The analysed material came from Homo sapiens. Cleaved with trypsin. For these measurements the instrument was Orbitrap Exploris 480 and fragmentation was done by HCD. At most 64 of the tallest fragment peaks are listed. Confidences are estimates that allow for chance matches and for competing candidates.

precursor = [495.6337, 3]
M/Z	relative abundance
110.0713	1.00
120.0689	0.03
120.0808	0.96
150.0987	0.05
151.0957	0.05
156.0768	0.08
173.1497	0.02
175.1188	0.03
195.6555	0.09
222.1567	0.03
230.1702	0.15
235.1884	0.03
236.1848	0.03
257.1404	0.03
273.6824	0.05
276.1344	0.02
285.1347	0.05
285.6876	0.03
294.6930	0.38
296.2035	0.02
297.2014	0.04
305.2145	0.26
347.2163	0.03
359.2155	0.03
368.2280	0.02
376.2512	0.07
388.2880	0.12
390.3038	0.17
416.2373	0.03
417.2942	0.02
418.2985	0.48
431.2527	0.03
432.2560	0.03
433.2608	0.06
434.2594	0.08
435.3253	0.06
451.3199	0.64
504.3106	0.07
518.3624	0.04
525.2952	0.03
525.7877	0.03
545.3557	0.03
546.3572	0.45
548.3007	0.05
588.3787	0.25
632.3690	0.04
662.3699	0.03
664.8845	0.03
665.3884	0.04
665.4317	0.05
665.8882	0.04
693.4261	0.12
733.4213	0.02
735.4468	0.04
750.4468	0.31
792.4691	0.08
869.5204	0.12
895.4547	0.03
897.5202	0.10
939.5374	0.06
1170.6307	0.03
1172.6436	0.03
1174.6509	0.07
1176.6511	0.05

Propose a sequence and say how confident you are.
[+304.2071]-IQFGFHK[+304.2071] (high)

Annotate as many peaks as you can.
- 110.07: imm H
- 120.08: imm F
- 257.14: internal-FH-CO
- 276.13: internal-QF
- 285.13: internal-FH
- 294.69: y2^2
- 305.21: tag ion
- 368.23: y3^2
- 390.30: a1
- 418.30: b1
- 451.32: y1
- 518.36: a2
- 525.79: y6-NH3^2
- 546.36: b2
- 588.38: y2
- 665.43: a3
- 693.43: b3
- 733.42: b4-NH3
- 735.45: y3
- 750.45: b4
- 792.47: y4
- 869.52: a5
- 897.52: b5
- 939.54: y5